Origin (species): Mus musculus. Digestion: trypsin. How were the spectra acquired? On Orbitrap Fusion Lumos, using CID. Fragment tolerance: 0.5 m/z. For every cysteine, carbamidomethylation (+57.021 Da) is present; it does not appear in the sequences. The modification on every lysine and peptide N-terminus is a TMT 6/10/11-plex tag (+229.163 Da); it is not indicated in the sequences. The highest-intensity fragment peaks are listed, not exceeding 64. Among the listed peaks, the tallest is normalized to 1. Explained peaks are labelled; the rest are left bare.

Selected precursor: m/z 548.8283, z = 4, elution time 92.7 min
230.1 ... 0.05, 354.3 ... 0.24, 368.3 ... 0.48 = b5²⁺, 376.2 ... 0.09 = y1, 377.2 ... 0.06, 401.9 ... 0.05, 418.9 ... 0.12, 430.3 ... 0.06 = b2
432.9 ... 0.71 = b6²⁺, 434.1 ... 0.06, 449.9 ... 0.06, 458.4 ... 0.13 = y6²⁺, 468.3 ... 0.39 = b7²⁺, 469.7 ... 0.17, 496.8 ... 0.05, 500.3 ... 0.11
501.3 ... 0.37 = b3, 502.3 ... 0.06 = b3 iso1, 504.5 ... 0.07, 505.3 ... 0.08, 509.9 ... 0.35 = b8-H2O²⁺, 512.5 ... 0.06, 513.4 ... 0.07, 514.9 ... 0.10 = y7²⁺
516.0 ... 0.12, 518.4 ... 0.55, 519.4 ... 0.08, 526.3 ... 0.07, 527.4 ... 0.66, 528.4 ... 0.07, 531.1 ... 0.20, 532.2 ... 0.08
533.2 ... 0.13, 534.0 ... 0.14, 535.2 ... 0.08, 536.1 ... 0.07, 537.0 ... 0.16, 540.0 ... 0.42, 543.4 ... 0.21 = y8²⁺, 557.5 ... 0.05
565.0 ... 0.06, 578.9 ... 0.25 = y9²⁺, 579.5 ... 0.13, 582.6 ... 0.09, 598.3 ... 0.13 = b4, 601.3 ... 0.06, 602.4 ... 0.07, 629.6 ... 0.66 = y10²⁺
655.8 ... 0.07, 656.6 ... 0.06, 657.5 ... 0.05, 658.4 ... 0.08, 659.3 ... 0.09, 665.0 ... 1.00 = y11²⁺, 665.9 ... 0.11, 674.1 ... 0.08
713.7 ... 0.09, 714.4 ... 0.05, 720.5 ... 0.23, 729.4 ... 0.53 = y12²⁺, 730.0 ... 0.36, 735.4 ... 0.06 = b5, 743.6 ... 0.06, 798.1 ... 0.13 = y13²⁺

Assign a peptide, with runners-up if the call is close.
1. VTAPHEATAGIIGVNRK (99%)

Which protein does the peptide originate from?
Clathrin heavy chain 1 (Cltc, Q68FD5), residues 305 to 321 (other genes whose proteins hold it: 1).

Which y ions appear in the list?
y1, y6, y7, y8, y9, y10, y11, y12 and y13.